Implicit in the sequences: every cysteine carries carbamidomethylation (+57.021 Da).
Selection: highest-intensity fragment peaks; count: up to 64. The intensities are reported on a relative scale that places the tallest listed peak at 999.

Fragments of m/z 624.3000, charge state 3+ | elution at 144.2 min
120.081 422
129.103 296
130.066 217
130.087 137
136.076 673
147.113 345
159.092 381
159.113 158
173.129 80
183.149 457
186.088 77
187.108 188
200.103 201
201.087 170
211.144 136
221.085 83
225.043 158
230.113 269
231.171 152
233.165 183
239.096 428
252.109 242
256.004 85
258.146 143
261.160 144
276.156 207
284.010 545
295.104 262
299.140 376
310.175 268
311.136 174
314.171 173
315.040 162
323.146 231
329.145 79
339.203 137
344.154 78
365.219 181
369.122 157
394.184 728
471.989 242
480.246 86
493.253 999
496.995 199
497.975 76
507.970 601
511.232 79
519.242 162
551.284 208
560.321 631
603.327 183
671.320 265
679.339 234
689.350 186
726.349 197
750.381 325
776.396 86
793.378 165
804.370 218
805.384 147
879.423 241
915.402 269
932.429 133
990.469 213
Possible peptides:
1) [Carbamyl]-AHAAVWNAQEAQADFAK	0.99
Source protein: AH receptor-interacting protein (AIP, O00170) | Position in protein: 274-290 | Protein's organism: Homo sapiens | Order not fixed by the main ion series: A1-H2, A8-Q9, A11-Q12, F15-A16
Peaks accounted for: y1+ (147.113) | y3+ (365.219) | y4+ (480.246) | y5+ (551.284) | y7+ (750.381) | y8+ (879.423) | b2+ (252.109) | b3+ (323.146) | b4+ (394.184) | b5+ (493.253) | b6+ (679.339) | b7+ (793.378) | y1-H2O+ (129.103) | y1-NH3+ (130.087) | AQE-H2O internal (311.136) | AQE internal (329.145) | Imm-F (120.081) | Imm-W (159.092)

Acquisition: Sample organism: Homo sapiens. Sample details: strain: HEK293T; material: cells; method: Q Exactive, data-dependent MS/MS. Proteolysis was carried out with trypsin. Tandem mass spectra were obtained by HCD.